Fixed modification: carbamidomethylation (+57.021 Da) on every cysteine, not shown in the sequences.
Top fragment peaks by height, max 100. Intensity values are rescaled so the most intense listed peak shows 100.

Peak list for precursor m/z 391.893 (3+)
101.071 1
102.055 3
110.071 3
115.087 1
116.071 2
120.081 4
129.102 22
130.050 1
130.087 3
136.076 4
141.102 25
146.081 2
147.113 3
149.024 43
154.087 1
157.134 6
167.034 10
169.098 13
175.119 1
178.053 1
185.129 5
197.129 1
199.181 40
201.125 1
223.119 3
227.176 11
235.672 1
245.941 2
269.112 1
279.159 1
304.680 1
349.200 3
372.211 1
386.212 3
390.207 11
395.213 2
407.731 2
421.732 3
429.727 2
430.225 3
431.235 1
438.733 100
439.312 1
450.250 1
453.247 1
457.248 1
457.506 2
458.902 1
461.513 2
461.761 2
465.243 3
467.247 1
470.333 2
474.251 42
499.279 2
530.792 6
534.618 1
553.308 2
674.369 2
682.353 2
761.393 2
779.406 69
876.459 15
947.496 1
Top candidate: IIAPPERKYS (99%)
Mods: none; Calculated mass: 1172.6554 Da
Assignments: {"y2": 269.112, "y4": 553.308, "y5": 682.353, "y6": 779.406, "y6^2+": 390.207, "y7": 876.459, "y7^2+": 438.733, "y8": 947.496, "y8^2+": 474.251, "y9^2+": 530.792, "b2": 227.176, "y6-H2O": 761.393, "y7-H2O^2+": 429.727, "y8-H2O^2+": 465.243, "a2": 199.181, "internal-AP-CO": 141.102, "internal-IA-CO": 157.134, "internal-AP": 169.098, "internal-IA": 185.129, "immonium E": 102.055, "immonium Y": 136.076}

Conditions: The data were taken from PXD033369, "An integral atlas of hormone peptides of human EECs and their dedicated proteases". The biological material was derived from Homo sapiens. Sample details: genotype: wild type. No protease digestion was performed before the peptides were measured. MS/MS acquired on Orbitrap Exploris 480.